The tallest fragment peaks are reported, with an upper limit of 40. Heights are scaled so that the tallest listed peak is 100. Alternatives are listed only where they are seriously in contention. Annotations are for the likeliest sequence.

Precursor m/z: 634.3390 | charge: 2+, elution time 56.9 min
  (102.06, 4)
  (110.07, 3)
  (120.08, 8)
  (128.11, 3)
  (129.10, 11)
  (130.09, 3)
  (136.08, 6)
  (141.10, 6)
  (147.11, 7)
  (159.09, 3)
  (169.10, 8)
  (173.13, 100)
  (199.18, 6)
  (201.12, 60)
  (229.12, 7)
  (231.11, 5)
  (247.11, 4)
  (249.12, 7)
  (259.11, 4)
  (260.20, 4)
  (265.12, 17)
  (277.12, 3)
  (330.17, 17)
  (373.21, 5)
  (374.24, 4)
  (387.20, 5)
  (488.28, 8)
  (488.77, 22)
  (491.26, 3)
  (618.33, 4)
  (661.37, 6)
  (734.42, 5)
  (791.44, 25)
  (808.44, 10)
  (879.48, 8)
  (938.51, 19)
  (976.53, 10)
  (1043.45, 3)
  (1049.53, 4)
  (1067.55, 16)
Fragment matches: 147.11 -> y1 +K; 260.20 -> y2 +L; 374.24 -> y3 +N; 488.28 -> y4 +N; 734.42 -> y6 +VF; 791.44 -> y7 +G; 938.51 -> y8 +F; 1067.55 -> y9 +E; 201.12 -> b2 +SI; 330.17 -> b3 +E; 129.10 -> y1-H2O; 130.09 -> y1-NH3; 618.33 -> y5-NH3; 1049.53 -> y9-H2O; 173.13 -> a2; 249.12 -> internal EF-CO; 259.11 -> internal EF-H2O; 277.12 -> internal EF; 102.06 -> Imm-E; 120.08 -> Imm-F
Best hit: SIEFGVFNNLK, probability 0.99
Bonds covered: 8 of 10; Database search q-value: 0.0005; Protein: Uncharacterized protein (PSYICH_LOCUS15751, A0A9P0GH83); Protein positions: 132-142; Neutral mass: 1266.663 Da

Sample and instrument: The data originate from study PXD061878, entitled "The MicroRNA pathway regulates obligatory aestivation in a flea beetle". Sampled organism(s): Psylliodes chrysocephalus. Sample conditions: material: whole body, adult females (pool of 4). Enzyme: trypsin. The spectra come from Q Exactive, and fragmentation was by HCD.